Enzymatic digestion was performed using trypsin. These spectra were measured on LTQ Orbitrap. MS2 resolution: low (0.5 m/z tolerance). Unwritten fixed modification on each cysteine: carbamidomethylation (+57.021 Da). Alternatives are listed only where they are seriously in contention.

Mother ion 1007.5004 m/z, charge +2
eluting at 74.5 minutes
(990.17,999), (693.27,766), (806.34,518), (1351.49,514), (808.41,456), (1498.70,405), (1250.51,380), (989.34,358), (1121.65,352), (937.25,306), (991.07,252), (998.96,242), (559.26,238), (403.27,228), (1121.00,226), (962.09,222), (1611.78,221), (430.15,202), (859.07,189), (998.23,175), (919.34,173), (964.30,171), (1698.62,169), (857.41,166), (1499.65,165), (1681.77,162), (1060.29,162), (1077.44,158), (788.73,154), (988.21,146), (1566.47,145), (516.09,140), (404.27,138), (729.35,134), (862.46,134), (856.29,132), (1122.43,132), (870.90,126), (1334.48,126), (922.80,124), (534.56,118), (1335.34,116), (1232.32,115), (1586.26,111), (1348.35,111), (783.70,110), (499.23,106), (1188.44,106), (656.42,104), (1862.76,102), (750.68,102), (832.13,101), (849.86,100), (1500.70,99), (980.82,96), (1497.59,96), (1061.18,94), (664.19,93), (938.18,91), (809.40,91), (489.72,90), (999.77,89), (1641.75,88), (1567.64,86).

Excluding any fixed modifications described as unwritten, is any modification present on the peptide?
Yes - a heavy SILAC label on K12 and a heavy SILAC label on K16.

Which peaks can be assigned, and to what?
  430.15 y3
  559.26 y4
  693.27 y5
  808.41 y6
  937.25 y7
  1121.65 y9
  1250.51 y10
  1351.49 y11
  1498.70 y12
  1611.78 y13
  806.34 y13++
  870.90 y14++
  403.27 b3
  516.09 b4
  1077.44 b9
  1698.62 b14
  849.86 b14++
  919.34 y7-H2O
  1188.44 b10-H2O
  1681.77 b14-NH3
  998.23 p-H2O++
  809.40 y6 13C
  938.18 y7 13C
  1499.65 y12 13C

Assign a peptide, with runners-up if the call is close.
1. CLELFTELAEDK[Label:13C(6)]ENYK[Label:13C(6)] (prob. 99%)